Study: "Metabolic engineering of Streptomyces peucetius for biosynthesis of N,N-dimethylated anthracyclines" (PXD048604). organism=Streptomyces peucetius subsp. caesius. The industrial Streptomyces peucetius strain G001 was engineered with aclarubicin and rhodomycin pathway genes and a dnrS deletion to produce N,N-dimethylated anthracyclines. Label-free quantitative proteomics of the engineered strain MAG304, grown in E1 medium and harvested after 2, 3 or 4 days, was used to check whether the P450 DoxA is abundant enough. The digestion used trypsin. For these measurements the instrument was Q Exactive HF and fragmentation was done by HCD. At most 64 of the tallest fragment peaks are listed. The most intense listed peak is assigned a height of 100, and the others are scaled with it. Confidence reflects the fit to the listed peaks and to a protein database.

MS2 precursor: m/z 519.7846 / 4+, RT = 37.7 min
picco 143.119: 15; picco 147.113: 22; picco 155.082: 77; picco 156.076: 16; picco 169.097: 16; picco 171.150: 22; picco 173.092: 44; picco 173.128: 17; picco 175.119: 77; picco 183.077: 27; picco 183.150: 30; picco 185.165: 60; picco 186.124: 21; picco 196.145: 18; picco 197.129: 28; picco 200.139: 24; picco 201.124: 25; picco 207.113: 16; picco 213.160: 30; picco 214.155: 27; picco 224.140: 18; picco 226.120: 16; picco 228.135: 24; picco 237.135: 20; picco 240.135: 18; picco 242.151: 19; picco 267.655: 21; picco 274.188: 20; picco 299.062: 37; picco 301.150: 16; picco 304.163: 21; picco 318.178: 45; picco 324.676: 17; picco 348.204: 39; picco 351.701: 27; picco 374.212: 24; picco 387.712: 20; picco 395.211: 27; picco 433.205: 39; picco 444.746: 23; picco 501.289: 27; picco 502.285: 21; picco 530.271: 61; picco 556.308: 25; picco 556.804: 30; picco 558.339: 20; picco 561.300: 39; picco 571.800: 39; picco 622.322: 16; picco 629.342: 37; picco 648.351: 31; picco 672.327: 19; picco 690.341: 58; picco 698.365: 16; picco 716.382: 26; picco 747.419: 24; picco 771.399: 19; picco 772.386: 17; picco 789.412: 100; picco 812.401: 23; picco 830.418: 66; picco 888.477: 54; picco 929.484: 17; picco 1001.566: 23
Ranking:
#1 EAPIHVSNVQLVVEKDGNK: 90%
Mods: none | Share of listed intensity explained: 60% | Neutral mass: 2075.109 Da | Specificity: one end was not made by the enzyme | Order taken from the database: E1-Q10, G17-N18
Peak identities:
147.113,y1 +K
318.178,y3 +GN
433.205,y4 +D
561.300,y5 +K
690.341,y6 +E
789.412,y7 +V
395.211,y7^2
888.477,y8 +V
444.746,y8^2
1001.566,y9 +L
501.289,y9^2
301.150,y3-NH3
672.327,y6-H2O
771.399,y7-H2O
772.386,y7-NH3
556.308,y10-H2O^2
556.804,y10-NH3^2
183.077,b2-H2O
530.271,b5-H2O
629.342,b6-H2O
716.382,b7-H2O
830.418,b8-H2O
929.484,b9-H2O
173.092,a2
169.097,internal-AP
185.165,internal-LV-CO
200.139,internal-VQ-CO
213.160,internal-LV
214.155,internal-QL-CO
228.135,internal-VQ
237.135,internal-HV
242.151,internal-QL
348.204,internal-PIH
648.351,internal-PIHVSN